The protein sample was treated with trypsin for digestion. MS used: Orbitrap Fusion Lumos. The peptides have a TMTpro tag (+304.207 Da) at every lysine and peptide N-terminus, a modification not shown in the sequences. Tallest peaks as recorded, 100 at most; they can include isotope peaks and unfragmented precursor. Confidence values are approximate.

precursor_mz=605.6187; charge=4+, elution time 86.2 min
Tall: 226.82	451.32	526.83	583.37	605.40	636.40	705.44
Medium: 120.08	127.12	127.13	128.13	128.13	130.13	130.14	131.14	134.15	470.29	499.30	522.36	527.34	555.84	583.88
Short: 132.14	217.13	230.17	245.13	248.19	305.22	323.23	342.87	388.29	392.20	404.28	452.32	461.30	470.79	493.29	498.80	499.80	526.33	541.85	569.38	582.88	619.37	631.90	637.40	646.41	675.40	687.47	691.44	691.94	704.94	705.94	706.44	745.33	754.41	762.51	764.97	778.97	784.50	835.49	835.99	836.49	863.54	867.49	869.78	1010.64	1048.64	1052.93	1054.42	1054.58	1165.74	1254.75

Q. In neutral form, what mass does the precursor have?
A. 2418.446 Da, found by subtracting 1.00728 from the m/z and multiplying the difference by 4.

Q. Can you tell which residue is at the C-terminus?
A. Residue: lysine (K).

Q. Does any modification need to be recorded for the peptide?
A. No modifications to list.

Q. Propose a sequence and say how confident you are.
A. SKDILPFFNINAK [0.99]

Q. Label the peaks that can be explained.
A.
y1	451.32
y2	522.36
y3	636.40
b3^2+	470.29
b4^2+	526.83
b5	1165.74
b5^2+	583.37
b6^2+	631.90
b7^2+	705.44
b8^2+	778.97
b9^2+	835.99
y3-NH3	619.37
int PF-CO	217.13
int PF	245.13
imm F	120.08
tag ion	305.22
tag reporter	127.12
tag reporter	127.13
tag reporter	128.13
tag reporter	128.13
tag reporter	130.13
tag reporter	130.14
tag reporter	131.14
tag reporter	132.14
tag reporter	134.15
y1 13C	452.32
b3^2+ 13C	470.79
b4^2+ 13C	527.34
b5^2+ 13C	583.88
y3 13C	637.40
b7^2+ 13C	705.94
b7^2+ 13C2	706.44
b9^2+ 13C	836.49